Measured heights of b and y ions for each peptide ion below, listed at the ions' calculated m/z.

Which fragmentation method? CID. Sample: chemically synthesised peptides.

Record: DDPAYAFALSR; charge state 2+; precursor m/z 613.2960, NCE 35
262.151  60 <y(2)>
328.114  10 <b(3)>
375.235  60 <y(3)>
399.151  50 <b(4)>
446.272  90 <y(4)>
498.269  999 <y(9)(2+)>
555.783  20 <y(10)(2+)>
562.214  170 <b(5)>
593.341  130 <y(5)>
633.251  120 <b(6)>
664.378  230 <y(6)>
780.320  70 <b(7)>
827.441  110 <y(7)>
851.357  50 <b(8)>
898.478  30 <y(8)>
964.441  90 <b(9)>
995.531  40 <y(9)>
1051.473  20 <b(10)>

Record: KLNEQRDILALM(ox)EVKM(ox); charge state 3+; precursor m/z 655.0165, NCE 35
294.148  125 <y(2)>
391.693  31 <y(6)(2+)>
393.217  156 <y(3)>
427.212  31 <y(7)(2+)>
442.733  219 <b(7)(2+)>
485.272  125 <b(4)>
499.275  125 <b(8)(2+)>
522.259  125 <y(4)>
540.296  437 <y(9)(2+)>
555.817  250 <b(9)(2+)>
591.336  375 <b(10)(2+)>
613.330  94 <b(5)>
647.878  156 <b(11)(2+)>
669.295  94 <y(5)>
721.395  187 <b(12)(2+)>
739.889  250 <y(12)(2+)>
769.432  562 <b(6)>
782.379  156 <y(6)>
785.917  718 <b(13)(2+)>
804.410  62 <y(13)(2+)>
835.451  905 <b(14)(2+)>
853.416  187 <y(7)>
861.432  250 <y(14)(2+)>
884.458  62 <b(7)>
899.498  999 <b(15)(2+)>
917.974  687 <y(15)(2+)>
966.500  62 <y(8)>
997.543  62 <b(8)>
1079.584  94 <y(9)>
1110.627  94 <b(9)>
1181.664  94 <b(10)>
1294.748  31 <b(11)>

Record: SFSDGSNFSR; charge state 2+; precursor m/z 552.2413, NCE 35
175.119  10 <y(1)>
235.108  280 <b(2)>
262.151  70 <y(2)>
322.140  70 <b(3)>
409.219  60 <y(3)>
435.191  140 <y(8)(2+)>
437.167  80 <b(4)>
494.188  30 <b(5)>
508.725  50 <y(9)(2+)>
523.262  100 <y(4)>
581.220  20 <b(6)>
610.294  80 <y(5)>
667.316  230 <y(6)>
695.263  20 <b(7)>
782.343  200 <y(7)>
842.332  30 <b(8)>
869.375  999 <y(8)>
929.364  20 <b(9)>

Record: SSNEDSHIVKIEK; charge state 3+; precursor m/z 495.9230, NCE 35
147.113  20 <y(1)>
175.071  50 <b(2)>
418.157  10 <b(4)>
477.293  140 <y(8)(2+)>
517.334  10 <y(4)>
533.184  10 <b(5)>
534.806  80 <y(9)(2+)>
599.327  90 <y(10)(2+)>
616.403  20 <y(5)>
656.349  999 <y(11)(2+)>
670.328  20 <b(12)(2+)>
699.865  70 <y(12)(2+)>

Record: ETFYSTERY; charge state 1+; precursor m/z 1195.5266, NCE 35
338.182  50 <y(2)>
378.166  20 <b(3)>
467.225  40 <y(3)>
541.229  30 <b(4)>
568.273  40 <y(4)>
628.261  20 <b(5)>
655.305  60 <y(5)>
818.368  80 <y(6)>
858.352  20 <b(7)>
965.436  90 <y(7)>
1014.453  809 <b(8)>
1066.484  999 <y(8)>

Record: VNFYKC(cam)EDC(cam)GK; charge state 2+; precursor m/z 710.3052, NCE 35
204.134  10 <y(2)>
214.119  100 <b(2)>
361.187  300 <b(3)>
364.165  749 <y(3)>
448.684  80 <y(7)(2+)>
479.192  340 <y(4)>
524.250  110 <b(4)>
530.215  90 <y(8)(2+)>
603.750  999 <y(9)(2+)>
608.234  170 <y(5)>
637.252  30 <b(10)(2+)>
652.345  190 <b(5)>
660.771  669 <y(10)(2+)>
768.265  819 <y(6)>
812.376  70 <b(6)>
896.360  609 <y(7)>
941.419  120 <b(7)>
1056.446  839 <b(8)>
1059.423  549 <y(8)>
1206.492  260 <y(9)>
1216.476  80 <b(9)>
1273.498  50 <b(10)>

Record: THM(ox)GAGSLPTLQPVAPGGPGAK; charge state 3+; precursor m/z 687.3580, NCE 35
292.164  10 <y(7)(2+)>
372.224  10 <y(4)>
425.743  270 <y(10)(2+)>
485.227  30 <b(10)(2+)>
486.267  20 <y(6)>
489.772  50 <y(11)(2+)>
514.208  10 <b(5)>
541.769  130 <b(11)(2+)>
546.314  10 <y(12)(2+)>
571.229  20 <b(6)>
583.320  240 <y(7)>
596.838  569 <y(13)(2+)>
605.798  370 <b(12)(2+)>
645.364  170 <y(14)(2+)>
654.357  160 <y(8)>
658.261  30 <b(7)>
701.906  10 <y(15)(2+)>
703.858  20 <b(14)(2+)>
739.377  130 <b(15)(2+)>
753.425  80 <y(9)>
771.345  160 <b(8)>
773.933  20 <y(17)(2+)>
844.925  10 <b(18)(2+)>
850.478  999 <y(10)>
893.451  20 <b(19)(2+)>
911.480  10 <y(20)(2+)>
957.481  20 <b(21)(2+)>
969.446  40 <b(10)>
978.537  100 <y(11)>
980.009  60 <y(21)(2+)>
1082.530  70 <b(11)>
1192.668  20 <y(13)>
1210.589  150 <b(12)>

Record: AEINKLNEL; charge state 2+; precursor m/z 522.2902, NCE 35
201.087  320 <b(2)>
261.145  80 <y(2)>
278.658  10 <b(5)(2+)>
314.171  100 <b(3)>
375.187  120 <y(3)>
392.222  40 <b(7)(2+)>
422.250  290 <y(7)(2+)>
428.214  70 <b(4)>
456.743  999 <b(8)(2+)>
486.772  110 <y(8)(2+)>
488.271  130 <y(4)>
556.309  110 <b(5)>
616.366  70 <y(5)>
669.393  150 <b(6)>
730.409  320 <y(6)>
783.436  230 <b(7)>
843.493  539 <y(7)>
912.479  280 <b(8)>